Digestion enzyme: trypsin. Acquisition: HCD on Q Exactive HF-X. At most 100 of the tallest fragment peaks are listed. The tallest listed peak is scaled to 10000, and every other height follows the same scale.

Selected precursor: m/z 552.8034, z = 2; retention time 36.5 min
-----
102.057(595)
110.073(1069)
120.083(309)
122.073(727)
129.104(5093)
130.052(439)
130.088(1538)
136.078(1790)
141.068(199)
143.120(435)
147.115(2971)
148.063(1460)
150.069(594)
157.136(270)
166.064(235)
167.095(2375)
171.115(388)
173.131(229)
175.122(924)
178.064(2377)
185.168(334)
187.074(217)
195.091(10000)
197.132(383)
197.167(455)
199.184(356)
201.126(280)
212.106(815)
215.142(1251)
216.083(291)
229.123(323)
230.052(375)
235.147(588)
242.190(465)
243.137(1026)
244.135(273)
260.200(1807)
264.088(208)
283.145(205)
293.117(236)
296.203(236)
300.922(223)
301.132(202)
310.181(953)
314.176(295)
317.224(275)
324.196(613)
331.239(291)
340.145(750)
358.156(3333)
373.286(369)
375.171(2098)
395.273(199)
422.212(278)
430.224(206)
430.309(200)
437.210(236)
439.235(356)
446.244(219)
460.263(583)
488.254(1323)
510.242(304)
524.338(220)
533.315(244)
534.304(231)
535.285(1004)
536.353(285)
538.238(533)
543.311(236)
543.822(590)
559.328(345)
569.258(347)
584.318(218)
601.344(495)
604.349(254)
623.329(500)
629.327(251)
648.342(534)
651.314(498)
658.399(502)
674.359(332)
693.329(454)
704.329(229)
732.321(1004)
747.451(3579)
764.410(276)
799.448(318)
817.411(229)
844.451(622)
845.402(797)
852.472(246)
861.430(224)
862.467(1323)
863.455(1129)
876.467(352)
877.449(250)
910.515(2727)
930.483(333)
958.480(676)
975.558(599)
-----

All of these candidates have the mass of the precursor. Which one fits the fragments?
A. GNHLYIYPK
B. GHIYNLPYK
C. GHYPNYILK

C.

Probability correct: 99%
Peak identities: 110.07 Imm-H | 129.10 y1-H2O | 130.09 y1-NH3 | 136.08 Imm-Y | 147.12 y1 | 167.10 a2 | 195.09 b2 | 212.11 internal PN | 242.19 y2-H2O | 260.20 y2 | 301.13 internal HY | 340.15 b3-H2O | 358.16 b3 | 373.29 y3 | 375.17 internal YPN | 488.25 internal PNYI | 536.35 y4 | 538.24 internal YPNY | 569.26 b5 | 601.34 internal PNYIL | 704.33 a6 | 732.32 b6 | 747.45 y6 | 817.41 a7 | 845.40 b7 | 910.52 y7